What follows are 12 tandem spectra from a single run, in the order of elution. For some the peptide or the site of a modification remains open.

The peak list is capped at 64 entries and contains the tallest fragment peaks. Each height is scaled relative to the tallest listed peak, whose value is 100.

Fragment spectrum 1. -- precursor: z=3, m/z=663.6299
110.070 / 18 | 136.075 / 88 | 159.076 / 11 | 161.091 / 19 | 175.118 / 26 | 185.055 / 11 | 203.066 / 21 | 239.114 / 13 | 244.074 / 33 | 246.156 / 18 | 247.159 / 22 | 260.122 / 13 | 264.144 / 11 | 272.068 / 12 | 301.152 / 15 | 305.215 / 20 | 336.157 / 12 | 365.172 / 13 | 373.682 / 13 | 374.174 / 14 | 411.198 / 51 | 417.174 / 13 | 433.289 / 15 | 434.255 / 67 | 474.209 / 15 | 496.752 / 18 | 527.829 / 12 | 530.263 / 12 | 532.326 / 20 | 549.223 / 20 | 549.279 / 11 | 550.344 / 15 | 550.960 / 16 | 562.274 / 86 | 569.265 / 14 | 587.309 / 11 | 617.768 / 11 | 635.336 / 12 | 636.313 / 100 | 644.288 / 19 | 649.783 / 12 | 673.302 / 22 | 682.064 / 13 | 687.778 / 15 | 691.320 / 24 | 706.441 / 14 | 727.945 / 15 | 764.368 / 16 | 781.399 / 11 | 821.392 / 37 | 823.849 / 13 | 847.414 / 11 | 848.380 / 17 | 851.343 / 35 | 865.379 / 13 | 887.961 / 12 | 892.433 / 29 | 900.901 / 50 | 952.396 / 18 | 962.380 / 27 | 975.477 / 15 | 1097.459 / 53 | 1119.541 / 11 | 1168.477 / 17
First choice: [+304.2071]-ESDQGAYT[-18.0106]C[+57.0215]EAMNAR, probability 55%
Precursor neutral mass: 1987.868 Da
Matched peaks:
Imm-Y	136.075
y1	175.118
int SD-H2O	185.055
int SD	203.066
int T[-18.0106]C[+57.0215]	244.074
y2	246.156
whole tag	305.215
y7-H2O 2+	417.174
b1	434.255
y4-NH3	474.209
y9 2+	549.223
y5	562.274
b3	636.313
y6-H2O	673.302
y6	691.320
b4	764.368
b5	821.392
y7	851.343
b6	892.433
y9	1097.459
y10	1168.477

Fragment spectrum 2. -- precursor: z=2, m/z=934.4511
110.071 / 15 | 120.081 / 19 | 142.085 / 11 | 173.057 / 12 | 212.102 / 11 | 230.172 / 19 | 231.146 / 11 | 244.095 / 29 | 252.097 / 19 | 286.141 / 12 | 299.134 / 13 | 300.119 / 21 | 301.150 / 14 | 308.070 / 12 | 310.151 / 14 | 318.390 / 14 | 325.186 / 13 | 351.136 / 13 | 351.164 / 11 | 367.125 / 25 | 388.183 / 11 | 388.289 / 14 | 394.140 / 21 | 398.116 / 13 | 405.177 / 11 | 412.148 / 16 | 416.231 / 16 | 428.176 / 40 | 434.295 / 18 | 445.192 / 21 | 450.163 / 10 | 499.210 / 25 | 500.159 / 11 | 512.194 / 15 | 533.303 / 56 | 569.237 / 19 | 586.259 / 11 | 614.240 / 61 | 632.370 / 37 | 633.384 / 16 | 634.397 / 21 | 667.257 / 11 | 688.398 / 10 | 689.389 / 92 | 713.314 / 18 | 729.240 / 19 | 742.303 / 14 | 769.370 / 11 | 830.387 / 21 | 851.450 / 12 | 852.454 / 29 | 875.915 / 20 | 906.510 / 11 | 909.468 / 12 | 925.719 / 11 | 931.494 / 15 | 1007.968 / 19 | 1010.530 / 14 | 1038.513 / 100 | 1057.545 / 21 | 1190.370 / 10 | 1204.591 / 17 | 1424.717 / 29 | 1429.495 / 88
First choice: [+304.2071]-GGNVGYGEPSDQADVV, probability 85%
Precursor neutral mass: 1866.888 Da | Termini: one end was not made by the enzyme
Matched peaks:
int ADV	286.141
int PSD	300.119
int PSDQ	428.176
int PSDQA	499.210
b3	533.303
int PSDQAD	614.240
b4	632.370
b5	689.389
y8	830.387
b6	852.454
b7	909.468
b8	1038.513
b10-H2O	1204.591

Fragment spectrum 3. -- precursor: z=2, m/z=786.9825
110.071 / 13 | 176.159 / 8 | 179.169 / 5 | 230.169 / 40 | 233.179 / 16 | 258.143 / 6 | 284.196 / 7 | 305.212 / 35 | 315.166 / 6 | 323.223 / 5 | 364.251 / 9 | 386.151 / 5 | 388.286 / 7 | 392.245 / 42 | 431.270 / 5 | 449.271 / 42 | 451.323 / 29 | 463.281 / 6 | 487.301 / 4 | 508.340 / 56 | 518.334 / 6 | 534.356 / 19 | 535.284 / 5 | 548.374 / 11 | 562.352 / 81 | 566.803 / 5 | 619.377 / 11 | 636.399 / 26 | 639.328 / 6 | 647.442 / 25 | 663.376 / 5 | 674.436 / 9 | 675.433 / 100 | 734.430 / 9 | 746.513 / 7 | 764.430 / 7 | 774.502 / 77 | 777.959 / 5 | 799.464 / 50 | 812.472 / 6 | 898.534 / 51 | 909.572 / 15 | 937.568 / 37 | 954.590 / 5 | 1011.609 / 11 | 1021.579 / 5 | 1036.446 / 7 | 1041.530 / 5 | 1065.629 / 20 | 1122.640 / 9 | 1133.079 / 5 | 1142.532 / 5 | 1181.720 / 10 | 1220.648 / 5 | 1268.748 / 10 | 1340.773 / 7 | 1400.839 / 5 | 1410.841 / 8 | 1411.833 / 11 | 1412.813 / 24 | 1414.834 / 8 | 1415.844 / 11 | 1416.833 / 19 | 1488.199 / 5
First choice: [+304.2071]-SGLLVYQGK[+304.2071], probability 99%
Precursor neutral mass: 1571.950 Da | Termini: one end was not made by the enzyme
Matched peaks:
int GLL	284.196
whole tag	305.212
a1	364.251
b1	392.245
b2	449.271
y1	451.323
y2	508.340
a3	534.356
b3	562.352
y3-NH3	619.377
y3	636.399
a4	647.442
b4	675.433
a5	746.513
b5	774.502
y4	799.464
y5	898.534
a6	909.572
b6	937.568
y6	1011.609
b7	1065.629
b8	1122.640
y8	1181.720

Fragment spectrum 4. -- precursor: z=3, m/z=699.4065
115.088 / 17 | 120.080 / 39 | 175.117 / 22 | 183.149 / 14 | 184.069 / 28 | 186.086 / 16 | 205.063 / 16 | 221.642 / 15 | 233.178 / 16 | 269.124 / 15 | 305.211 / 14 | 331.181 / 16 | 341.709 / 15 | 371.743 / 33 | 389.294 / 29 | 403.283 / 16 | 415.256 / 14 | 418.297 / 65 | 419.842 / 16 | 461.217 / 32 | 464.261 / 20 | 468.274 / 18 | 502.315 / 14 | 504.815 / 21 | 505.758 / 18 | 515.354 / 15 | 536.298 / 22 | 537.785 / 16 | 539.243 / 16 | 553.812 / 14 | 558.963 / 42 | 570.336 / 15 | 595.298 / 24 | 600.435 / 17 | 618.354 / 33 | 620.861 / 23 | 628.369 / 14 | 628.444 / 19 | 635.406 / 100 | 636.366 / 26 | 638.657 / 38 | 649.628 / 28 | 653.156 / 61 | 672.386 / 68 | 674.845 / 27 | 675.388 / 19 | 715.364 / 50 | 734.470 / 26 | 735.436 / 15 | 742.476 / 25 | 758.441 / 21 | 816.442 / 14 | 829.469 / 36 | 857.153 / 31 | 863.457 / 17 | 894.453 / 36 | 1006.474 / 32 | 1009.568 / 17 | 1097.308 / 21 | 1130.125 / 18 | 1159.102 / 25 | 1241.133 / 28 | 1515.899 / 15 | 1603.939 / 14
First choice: [+304.2071]-LPINSTRAGM[+15.9949]VPSK[+304.2071] isolated at M+1, probability 90%
Precursor neutral mass: 2095.198 Da (M+1 peak)
Matched peaks:
b1	418.297
b2	515.354
b8-H2O 2+	570.336
a3	600.435
b3	628.444
y3	635.406
b10-H2O 2+	672.386
y4	734.470
b4	742.476
y7	1009.568

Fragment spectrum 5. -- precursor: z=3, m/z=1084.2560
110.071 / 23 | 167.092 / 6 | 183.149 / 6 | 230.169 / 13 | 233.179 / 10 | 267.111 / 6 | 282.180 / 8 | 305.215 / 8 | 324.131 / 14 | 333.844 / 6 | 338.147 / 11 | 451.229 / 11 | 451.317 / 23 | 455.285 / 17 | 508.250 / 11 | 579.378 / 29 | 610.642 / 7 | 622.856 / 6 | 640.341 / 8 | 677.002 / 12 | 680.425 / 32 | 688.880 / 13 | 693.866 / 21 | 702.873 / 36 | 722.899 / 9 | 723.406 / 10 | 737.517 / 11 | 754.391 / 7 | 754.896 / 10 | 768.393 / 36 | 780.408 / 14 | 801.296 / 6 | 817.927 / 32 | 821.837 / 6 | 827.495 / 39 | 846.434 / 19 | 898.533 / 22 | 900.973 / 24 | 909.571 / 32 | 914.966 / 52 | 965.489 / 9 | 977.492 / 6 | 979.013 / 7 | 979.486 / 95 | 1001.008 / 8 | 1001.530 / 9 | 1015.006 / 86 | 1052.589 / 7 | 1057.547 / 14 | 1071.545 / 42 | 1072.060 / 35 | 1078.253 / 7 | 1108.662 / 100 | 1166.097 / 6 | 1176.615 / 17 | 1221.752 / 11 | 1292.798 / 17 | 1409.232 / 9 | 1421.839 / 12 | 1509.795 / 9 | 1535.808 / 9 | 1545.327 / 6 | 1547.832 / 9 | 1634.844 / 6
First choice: [+304.2071]-K[+304.2071]GDTFSC[+57.0215]MVGHEALPLAFTQK[+304.2071] isolated at M+1, probability 99%
Precursor neutral mass: 3249.746 Da (M+1 peak)
Matched peaks:
Imm-H	110.071
int ALP	282.180
whole tag	305.215
int GHE	324.131
int HEA	338.147
int HEAL	451.229
y1	451.317
b3 2+	455.285
y2	579.378
b6 2+	622.856
y3	680.425
b7-H2O 2+	693.866
b7 2+	702.873
b1	737.517
b8 2+	768.393
b9 2+	817.927
y4	827.495
b10 2+	846.434
y5	898.533
b3	909.571
b11 2+	914.966
b12 2+	979.486
b13 2+	1015.006
b14 2+	1071.545
p-NH3 3+	1078.253
y7	1108.662
b16 2+	1176.615
y8	1221.752
y9	1292.798
y10	1421.839
b9	1634.844

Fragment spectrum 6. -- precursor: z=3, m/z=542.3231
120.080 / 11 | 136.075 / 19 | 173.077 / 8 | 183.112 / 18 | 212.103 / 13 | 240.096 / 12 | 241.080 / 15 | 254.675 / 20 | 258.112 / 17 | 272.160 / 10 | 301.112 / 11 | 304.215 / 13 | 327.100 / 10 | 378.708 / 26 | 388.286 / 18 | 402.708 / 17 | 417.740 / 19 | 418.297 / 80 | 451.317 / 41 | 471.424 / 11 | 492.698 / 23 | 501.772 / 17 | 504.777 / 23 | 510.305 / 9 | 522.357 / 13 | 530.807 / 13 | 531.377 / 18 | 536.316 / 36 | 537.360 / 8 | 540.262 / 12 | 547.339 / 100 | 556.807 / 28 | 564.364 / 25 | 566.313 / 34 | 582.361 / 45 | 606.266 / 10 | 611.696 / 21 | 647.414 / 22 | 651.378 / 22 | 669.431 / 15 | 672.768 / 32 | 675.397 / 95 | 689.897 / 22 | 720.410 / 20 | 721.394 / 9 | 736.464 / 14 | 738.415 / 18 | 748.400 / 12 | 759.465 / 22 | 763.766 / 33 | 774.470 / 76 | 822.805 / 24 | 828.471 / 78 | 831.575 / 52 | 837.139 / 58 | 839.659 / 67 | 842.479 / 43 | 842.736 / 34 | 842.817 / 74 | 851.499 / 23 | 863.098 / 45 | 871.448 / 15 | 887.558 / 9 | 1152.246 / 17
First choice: [+304.2071]-LEQVLSS[-18.0106]MK[+304.2071], probability 85%; [+304.2071]-LEQVLS[-18.0106]SMK[+304.2071], probability 5%
Precursor neutral mass: 1623.947 Da
Matched peaks, assuming the first:
y5-NH3 2+	417.740
b1	418.297
y1	451.317
y7-H2O 2+	530.807
p-H2O 3+	536.316
b2	547.339
y2	582.361
a3	647.414
y3	651.378
b3	675.397
y4-H2O	720.410
y4-NH3	721.394
y4	738.415
b4	774.470
y5	851.499
b5	887.558

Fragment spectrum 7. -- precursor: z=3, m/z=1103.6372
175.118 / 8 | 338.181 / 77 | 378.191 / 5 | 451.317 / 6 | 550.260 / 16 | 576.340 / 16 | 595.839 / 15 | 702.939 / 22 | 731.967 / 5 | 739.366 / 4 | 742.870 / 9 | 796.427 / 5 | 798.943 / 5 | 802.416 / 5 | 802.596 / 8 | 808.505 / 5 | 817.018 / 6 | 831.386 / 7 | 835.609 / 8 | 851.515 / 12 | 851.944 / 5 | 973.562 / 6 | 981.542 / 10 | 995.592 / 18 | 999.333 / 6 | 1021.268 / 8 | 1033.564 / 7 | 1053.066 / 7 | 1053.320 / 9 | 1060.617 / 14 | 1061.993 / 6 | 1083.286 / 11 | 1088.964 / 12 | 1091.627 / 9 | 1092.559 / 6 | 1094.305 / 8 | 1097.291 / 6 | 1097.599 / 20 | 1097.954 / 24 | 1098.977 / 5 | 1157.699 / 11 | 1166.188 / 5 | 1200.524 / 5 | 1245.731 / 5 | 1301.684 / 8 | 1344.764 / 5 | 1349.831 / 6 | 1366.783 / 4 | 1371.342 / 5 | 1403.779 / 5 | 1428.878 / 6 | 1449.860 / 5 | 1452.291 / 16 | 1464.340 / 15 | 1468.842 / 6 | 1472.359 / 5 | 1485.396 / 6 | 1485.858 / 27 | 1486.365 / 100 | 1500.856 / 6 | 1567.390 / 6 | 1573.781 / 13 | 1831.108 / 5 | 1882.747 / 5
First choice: [+304.2071]-RDK[+304.2071]PVTVVQSIGTEVIGTLRPDYR isolated at M+1, probability 90%
Precursor neutral mass: 3307.890 Da (M+1 peak)
Matched peaks:
y1	175.118
y2	338.181
y4	550.260
b2	576.340
b7 2+	702.939
y6-NH3	802.416
b10-NH3 2+	851.515
b13 2+	995.592
p-H2O 3+	1097.291
b16 2+	1166.188
y11-NH3	1301.684
y22 2+	1366.783
b22 2+	1485.858
b22 2+ iso1	1486.365
b23 2+	1567.390

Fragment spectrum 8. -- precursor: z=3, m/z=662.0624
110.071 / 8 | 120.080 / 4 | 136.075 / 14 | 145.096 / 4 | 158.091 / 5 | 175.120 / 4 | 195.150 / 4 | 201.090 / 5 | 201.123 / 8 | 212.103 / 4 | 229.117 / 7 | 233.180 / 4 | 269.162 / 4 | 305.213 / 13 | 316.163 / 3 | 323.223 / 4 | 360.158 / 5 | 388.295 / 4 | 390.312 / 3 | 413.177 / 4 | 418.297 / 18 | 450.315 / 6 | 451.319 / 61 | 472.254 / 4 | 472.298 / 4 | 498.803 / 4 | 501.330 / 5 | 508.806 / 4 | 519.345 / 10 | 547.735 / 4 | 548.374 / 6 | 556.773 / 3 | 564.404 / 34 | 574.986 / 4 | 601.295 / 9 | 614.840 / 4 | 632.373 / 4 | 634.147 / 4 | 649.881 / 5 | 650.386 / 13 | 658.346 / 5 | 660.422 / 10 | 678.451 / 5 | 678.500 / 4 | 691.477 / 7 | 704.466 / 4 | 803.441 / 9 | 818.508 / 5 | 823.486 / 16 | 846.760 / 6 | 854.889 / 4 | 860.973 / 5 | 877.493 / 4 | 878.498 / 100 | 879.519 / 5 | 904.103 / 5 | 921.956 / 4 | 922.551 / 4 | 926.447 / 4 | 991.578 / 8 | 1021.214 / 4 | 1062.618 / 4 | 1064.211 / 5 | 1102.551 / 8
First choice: [+304.2071]-LTMLDIASNR[+0.9840]IK[+304.2071], probability 98%
Precursor neutral mass: 1983.165 Da
Matched peaks:
int LD-CO	201.123
int LD	229.117
whole tag	305.213
int MLD	360.158
b1	418.297
y1	451.319
int SNR[+0.9840]I	472.254
b2-H2O	501.330
b2	519.345
y2	564.404
b3-H2O	632.373
b3	650.386
y3-NH3	704.466
y4-NH3	818.508
b5	878.498
b6	991.578
b7	1062.618

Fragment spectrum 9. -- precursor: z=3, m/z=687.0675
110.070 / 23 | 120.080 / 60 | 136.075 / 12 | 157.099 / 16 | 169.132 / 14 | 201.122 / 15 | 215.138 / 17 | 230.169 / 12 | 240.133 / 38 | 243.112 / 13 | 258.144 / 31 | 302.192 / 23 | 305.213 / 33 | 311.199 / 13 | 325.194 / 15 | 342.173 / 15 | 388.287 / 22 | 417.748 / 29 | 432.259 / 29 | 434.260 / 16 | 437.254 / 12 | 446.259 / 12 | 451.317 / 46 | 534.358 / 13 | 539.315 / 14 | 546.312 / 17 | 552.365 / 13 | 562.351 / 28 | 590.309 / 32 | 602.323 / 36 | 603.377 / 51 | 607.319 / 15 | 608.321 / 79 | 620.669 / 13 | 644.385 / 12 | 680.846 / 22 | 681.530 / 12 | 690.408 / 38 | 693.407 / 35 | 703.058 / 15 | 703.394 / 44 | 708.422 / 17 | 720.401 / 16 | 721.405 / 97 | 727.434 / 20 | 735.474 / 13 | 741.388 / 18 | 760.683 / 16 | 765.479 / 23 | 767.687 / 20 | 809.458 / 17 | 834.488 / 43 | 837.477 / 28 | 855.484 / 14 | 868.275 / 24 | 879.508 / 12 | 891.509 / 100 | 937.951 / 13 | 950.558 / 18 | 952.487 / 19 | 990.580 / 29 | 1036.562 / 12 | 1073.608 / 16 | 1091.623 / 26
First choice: not identified
Precursor neutral mass: 2058.181 Da

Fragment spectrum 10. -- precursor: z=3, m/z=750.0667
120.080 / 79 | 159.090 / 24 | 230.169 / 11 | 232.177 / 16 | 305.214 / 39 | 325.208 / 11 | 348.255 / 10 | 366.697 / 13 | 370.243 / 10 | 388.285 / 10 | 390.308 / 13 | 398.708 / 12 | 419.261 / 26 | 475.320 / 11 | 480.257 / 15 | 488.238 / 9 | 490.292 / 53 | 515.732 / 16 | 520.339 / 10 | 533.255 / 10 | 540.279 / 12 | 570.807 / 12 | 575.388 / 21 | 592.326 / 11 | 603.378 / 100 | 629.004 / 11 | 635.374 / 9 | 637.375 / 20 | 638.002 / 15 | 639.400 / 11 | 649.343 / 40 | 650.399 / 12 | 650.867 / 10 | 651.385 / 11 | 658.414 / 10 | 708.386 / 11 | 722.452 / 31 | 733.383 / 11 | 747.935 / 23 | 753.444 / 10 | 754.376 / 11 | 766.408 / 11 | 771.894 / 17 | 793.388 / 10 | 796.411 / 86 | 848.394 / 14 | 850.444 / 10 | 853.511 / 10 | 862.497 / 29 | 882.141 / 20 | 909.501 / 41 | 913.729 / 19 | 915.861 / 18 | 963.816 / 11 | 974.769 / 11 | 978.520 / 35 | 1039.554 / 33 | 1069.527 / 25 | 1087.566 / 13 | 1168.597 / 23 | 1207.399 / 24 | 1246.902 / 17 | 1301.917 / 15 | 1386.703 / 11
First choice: [+304.2071]-TGEGFLC[+57.0215]VFAINN[-17.0265]SK[+304.2071], probability 50%; [+304.2071]-TGEGFLC[+57.0215]VFAIN[-17.0265]NSK[+304.2071], probability 25%
Precursor neutral mass: 2247.178 Da
Matched peaks, assuming the first:
Imm-F	120.080
whole tag	305.214
y4-NH3 2+	366.697
y2-H2O	520.339
b3	592.326
y3	635.374
b4	649.343
b5	796.411
y5	862.497
b6	909.501
b7	1069.527
b8	1168.597
b10	1386.703

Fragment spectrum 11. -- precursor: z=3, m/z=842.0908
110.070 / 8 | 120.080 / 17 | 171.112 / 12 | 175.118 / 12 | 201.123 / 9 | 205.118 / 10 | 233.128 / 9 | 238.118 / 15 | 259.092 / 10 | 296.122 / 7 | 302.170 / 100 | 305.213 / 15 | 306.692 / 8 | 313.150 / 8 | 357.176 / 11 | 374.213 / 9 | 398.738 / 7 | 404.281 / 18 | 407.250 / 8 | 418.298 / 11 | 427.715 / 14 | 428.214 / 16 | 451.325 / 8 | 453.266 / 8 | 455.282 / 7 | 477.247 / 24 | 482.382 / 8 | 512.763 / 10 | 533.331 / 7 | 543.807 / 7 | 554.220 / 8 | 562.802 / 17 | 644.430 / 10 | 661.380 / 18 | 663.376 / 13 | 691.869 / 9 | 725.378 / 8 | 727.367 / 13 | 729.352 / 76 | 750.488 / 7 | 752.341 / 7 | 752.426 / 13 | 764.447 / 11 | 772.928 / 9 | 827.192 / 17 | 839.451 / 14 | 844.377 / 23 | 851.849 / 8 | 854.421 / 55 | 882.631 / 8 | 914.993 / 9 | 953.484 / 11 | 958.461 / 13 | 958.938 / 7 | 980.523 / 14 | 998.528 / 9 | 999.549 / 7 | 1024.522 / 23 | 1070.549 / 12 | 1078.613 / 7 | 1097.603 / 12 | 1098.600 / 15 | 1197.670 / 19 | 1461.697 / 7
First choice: [+304.2071]-AYADEVAVAEELLDPEEAQR isolated at M+2, probability 90%
Precursor neutral mass: 2523.251 Da (M+2 peak)
Matched peaks:
y1	175.118
whole tag	305.213
y3	374.213
b4	725.378
y6	729.352
y7	844.377
b5	854.421
b6	953.484
b7	1024.522
y9	1070.549

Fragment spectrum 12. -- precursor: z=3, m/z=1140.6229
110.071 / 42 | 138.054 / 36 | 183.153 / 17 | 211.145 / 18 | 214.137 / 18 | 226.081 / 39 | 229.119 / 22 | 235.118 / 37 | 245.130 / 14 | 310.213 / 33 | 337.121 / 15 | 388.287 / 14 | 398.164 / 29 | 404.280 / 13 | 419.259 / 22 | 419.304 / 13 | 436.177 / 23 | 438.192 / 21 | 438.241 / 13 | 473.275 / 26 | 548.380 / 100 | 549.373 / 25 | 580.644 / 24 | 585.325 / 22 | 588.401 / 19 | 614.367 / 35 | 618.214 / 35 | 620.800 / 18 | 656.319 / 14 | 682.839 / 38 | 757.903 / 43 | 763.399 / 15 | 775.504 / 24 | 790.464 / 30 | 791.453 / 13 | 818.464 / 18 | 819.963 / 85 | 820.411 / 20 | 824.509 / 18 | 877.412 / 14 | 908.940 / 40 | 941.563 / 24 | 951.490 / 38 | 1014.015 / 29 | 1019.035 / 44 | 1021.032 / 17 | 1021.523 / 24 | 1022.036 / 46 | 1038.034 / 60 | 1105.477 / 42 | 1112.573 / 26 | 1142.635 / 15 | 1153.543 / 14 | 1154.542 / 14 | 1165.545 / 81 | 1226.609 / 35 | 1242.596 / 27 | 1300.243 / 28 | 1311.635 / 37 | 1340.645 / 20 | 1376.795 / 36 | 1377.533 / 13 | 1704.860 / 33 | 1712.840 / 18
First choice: [+304.2071]-VVSMDENFHPLNELIPLVYIQDPK[+304.2071] isolated at M+1, probability 50%
Precursor neutral mass: 3418.847 Da (M+1 peak)
Matched peaks:
Imm-H	110.071
b1	404.280
y2	548.380
y4	791.453
b13 2+	908.940
b15 2+	1022.036
b8	1226.609
y9	1376.795

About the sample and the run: The material is from Homo sapiens. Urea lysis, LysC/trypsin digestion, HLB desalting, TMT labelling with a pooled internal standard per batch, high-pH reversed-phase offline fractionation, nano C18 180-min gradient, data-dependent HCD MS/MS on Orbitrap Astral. Conditions of this sample: run type: fraction series; material: spinal cord tissue; extract: high-pH reversed-phase peptide fraction; fraction: 25. Proteins were proteolysed with trypsin. Instrument: Orbitrap Astral, HCD.